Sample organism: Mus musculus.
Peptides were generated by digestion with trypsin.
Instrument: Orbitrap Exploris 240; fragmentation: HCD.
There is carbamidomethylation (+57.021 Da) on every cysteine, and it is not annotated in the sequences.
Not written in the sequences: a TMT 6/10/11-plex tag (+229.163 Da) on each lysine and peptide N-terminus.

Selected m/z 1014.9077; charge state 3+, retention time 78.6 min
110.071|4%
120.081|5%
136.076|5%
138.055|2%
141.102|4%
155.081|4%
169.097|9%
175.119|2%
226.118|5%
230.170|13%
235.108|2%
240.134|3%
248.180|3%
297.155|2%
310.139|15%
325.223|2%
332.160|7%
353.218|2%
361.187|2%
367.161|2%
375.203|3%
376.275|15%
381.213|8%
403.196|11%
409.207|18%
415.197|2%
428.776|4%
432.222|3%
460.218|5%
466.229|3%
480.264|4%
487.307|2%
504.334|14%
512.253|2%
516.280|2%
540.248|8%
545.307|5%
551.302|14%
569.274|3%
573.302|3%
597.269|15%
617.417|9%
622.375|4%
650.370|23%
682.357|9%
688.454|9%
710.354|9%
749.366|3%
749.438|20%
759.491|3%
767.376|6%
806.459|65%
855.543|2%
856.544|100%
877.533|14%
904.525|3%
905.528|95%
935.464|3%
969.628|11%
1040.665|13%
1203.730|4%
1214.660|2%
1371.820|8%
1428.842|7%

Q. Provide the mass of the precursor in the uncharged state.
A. 3041.701 Da, the result of (m/z minus 1.00728) times 3.

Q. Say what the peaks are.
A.
376.275,y1 +K
504.334,y2 +Q
617.417,y3 +L
688.454,y4 +A
759.491,y5 +A
856.544,y6 +P
428.776,y6++
969.628,y7 +I
1040.665,y8 +A
1203.730,y9 +Y
1371.820,y11 +PA
1428.842,y12 +G
480.264,b2 +SY
551.302,b3 +A
650.370,b4 +V
749.438,b5 +V
806.459,b6 +G
905.528,b7 +V
1214.660,b10 +PPD
487.307,y2-NH3
622.375,a4
877.533,a7
141.102,internal PA-CO
155.081,internal GP
169.097,internal PA
226.118,internal GPA
235.108,internal YA
240.134,internal PAA
310.139,internal PPD
332.160,internal PAY
353.218,internal VGVP
403.196,internal PAYA
409.207,internal VPPD
516.280,internal PAYAI
540.248,internal PPDVM
597.269,internal PPDVMG
136.076,immonium Y
230.170,whole tag

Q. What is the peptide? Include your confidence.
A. SYAVVGVPPDVMGIGPAYAIPAALQK (99%)

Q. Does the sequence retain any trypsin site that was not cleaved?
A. Zero missed sites.

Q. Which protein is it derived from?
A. 3-ketoacyl-CoA thiolase A, peroxisomal (Acaa1a, Q921H8), residues 306 to 331; number of other genes with the same peptide: 1.

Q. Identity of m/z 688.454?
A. Peak m/z 688.454 -> y4: the last 4 residues (ALQK), charge 1+.

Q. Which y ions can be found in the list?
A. y1, y2, y3, y4, y5, y6, y7, y8, y9, y11 and y12.